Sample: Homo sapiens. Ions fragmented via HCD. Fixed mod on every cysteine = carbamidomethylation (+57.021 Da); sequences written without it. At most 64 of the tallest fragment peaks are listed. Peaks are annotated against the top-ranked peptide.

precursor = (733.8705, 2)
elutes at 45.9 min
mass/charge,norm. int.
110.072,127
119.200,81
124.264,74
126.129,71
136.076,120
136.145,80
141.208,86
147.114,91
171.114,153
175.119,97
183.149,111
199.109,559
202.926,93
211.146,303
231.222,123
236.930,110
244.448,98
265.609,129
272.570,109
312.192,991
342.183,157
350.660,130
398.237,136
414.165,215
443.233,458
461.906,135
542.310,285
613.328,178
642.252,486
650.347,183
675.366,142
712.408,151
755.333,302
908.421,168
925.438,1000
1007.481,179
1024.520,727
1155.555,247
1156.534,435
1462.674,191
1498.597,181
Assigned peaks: 414.165 -> y(3) +HEE, 642.252 -> y(5) +NN, 755.333 -> y(6) +L, 925.438 -> y(8) +AV, 1024.520 -> y(9) +V, 1155.555 -> y(10) +M, 199.109 -> b(2) +TP, 312.192 -> b(3) +L, 443.233 -> b(4) +M, 542.310 -> b(5) +V, 712.408 -> b(7) +AV, 908.421 -> y(8)-NH3, 1007.481 -> y(9)-NH3, 171.114 -> a(2), 183.149 -> int PL-CO, 211.146 -> int PL, 342.183 -> int PLM, 110.072 -> imm H
Candidate sequences:
1) TPLMVAVLNNHEE (high)
Calculated mass: 1465.7235 Da
Bond coverage: 7 of 12
Organism: Homo sapiens
Order taken from the database: T1-P2, A6-V7, H11-E13